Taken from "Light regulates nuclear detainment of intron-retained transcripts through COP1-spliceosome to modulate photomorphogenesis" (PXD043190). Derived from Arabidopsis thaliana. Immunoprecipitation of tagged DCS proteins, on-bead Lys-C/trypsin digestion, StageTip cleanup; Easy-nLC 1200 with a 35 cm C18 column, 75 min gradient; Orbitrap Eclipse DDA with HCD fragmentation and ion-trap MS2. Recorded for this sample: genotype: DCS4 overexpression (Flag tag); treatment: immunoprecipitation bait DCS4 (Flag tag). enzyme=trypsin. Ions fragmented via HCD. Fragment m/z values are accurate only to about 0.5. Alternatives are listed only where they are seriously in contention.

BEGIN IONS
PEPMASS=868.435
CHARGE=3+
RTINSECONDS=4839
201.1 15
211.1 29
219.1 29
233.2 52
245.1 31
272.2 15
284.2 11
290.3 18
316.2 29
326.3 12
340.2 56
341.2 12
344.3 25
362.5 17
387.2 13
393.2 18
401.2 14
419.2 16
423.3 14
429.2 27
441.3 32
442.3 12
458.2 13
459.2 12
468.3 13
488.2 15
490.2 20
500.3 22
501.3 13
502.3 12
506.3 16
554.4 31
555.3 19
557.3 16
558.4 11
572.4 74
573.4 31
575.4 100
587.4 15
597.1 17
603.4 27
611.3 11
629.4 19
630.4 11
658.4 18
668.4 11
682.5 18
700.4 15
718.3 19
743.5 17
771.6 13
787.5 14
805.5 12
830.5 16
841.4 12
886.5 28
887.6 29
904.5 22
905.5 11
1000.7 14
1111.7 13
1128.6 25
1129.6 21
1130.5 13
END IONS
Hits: {"AFAEALDSVPM[Oxidation]ALAENSGLQPIETL": "99%"}
Elemental formula: C114H183N27O40S; Monoisotopic mass: 2602.2836 Da; Explained intensity: 31%; Bonds covered: 11 of 24; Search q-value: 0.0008; Measured neutral mass: 2602.283 Da
What each peak is:
- 201.1: b2-H2O
- 219.1: b2
- 233.2: y2
- 272.2: b3-H2O
- 290.3: b3
- 401.2: b4-H2O
- 419.2: b4
- 490.2: b5
- 554.4: y5-H2O
- 572.4: y5
- 573.4: y5 M+1
- 603.4: b6
- 700.4: y6
- 718.3: b7
- 805.5: b8
- 904.5: b9
- 905.5: b9 M+1